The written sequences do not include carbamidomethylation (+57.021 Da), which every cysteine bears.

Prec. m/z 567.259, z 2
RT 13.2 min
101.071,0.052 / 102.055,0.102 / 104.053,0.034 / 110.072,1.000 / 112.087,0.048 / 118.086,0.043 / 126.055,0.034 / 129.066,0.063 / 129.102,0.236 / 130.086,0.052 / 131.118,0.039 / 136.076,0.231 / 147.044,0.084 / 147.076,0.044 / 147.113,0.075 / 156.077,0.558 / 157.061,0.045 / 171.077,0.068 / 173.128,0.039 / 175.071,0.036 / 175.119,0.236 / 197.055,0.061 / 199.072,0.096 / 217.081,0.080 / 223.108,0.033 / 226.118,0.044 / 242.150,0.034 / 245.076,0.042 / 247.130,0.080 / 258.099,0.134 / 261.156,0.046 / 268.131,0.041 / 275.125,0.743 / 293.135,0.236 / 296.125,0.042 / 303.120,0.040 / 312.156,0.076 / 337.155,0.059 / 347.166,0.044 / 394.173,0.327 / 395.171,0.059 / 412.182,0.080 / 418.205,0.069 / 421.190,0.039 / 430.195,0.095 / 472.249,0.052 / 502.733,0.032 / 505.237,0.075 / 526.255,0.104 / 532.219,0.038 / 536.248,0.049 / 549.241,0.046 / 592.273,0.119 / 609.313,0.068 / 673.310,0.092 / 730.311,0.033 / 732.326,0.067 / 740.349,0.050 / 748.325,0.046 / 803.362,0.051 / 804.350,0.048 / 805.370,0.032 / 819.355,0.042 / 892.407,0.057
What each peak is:
mz,ion
147.113,y1 +K
261.156,y2 +N
536.248,y4 +M(+15.99)Q
673.310,y5 +H
337.155,y5 2+
804.350,y6 +M
502.733,y8 2+ +SI
217.081,b2 +ES
129.102,y1-H2O
130.086,y1-NH3
472.249,y4-CH4SO
609.313,y5-CH4SO
740.349,y6-CH4SO
394.173,y6-NH3 2+
199.072,b2-H2O
312.156,b3-H2O
102.055,a1
101.071,immonium Q
104.053,immonium M
110.072,immonium H
Call: ESIMHM(+15.99)QNK, probability 0.99
Intensity explained: 38%
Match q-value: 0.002

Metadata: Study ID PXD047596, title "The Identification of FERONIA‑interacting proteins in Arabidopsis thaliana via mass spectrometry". Biological source: Arabidopsis thaliana. The peptides result from digestion with trypsin. MS2 spectra: HCD, acquired on Q Exactive HF-X.